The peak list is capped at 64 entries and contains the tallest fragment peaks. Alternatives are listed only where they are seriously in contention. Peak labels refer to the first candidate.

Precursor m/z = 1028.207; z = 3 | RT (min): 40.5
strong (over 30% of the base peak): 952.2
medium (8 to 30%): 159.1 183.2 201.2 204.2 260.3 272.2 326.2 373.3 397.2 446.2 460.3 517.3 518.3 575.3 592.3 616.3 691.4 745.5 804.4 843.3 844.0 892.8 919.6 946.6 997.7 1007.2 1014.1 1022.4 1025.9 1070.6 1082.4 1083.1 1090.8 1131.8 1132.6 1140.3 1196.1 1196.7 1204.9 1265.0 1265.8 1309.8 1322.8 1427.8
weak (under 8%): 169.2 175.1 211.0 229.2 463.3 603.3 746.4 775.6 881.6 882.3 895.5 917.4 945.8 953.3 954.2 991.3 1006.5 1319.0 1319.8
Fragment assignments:
- 260.3: y2 +LK
- 446.2: y3 +W
- 575.3: y4 +E
- 1070.6: y9
- 775.6: y14²⁺
- 1025.9: y18²⁺
- 1082.4: y19²⁺ +L
- 1265.0: y22²⁺ +HEV
- 1322.8: y23²⁺ +D
- 882.3: y23³⁺
- 1427.8: y25²⁺ +PL
- 952.2: y25³⁺
- 229.2: b2 +EV
- 326.2: b3 +P
- 691.4: b6 +LDH
- 919.6: b8 +EV
- 460.3: b8²⁺
- 1007.2: b18²⁺
- 211.0: b2-H2O
- 201.2: a2
- 1131.8: b21-H2O²⁺ or y20²⁺
- 1022.4: precursor-H2O³⁺
- 159.1: Imm-W
Putative peptide: EVPLDHEVLLQ[Deamidated]CRPPEGVPVAEVEWLK [weak] or EVPLDHEVLLQCRPPEGVPVAEVEWLK via the M+1 peak [very weak]
The extra dalton could be deamidation or an isotope peak.
Protein's organism: Mus musculus
Precursor neutral mass: 3081.599 Da

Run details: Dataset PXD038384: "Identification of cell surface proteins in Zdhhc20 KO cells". Biological source: Mus musculus. Proteolysis: trypsin. The instrument was Orbitrap Fusion Lumos, and the fragmentation method was HCD. Fragment tolerance: 0.5 m/z.